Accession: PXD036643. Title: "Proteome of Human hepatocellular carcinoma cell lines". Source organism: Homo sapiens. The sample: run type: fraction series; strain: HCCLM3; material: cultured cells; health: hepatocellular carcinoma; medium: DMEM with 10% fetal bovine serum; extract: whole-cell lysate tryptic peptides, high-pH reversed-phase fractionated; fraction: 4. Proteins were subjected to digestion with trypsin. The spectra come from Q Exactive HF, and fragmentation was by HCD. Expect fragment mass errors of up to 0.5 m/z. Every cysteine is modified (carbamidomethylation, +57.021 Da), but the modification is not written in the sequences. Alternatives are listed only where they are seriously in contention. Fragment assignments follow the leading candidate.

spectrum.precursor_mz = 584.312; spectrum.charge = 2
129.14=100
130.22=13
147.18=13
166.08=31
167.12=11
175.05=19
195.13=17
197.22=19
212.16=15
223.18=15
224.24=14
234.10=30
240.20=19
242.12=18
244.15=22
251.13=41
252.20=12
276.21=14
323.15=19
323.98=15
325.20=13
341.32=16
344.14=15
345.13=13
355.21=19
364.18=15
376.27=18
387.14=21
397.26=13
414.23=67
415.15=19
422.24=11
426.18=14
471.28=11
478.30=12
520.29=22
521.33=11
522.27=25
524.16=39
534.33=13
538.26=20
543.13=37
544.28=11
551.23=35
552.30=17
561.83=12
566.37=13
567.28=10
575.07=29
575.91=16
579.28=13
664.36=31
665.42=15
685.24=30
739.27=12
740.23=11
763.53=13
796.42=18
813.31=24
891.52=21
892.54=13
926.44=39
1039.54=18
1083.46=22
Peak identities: y1-H2O at 129.14; y1 at 147.18; y2 at 234.10; b2 at 242.12; y3-H2O at 344.14; b3 at 355.21; y8(2+) at 520.29; y4 at 522.27; y5 at 685.24; y6 at 813.31; y7 at 926.44; y8 at 1039.54
Match: KLIQYCQSK, 0.99
Modifications: only the fixed ones
Chemical formula: C51H86N14O15S
Theoretical neutral mass: 1166.6118 Da
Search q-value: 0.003
Source protein: Aldo-keto reductase family 1 member B1 (AKR1B1, P15121)
Location: 195-203
Residues whose order the peaks leave open: C6-Q7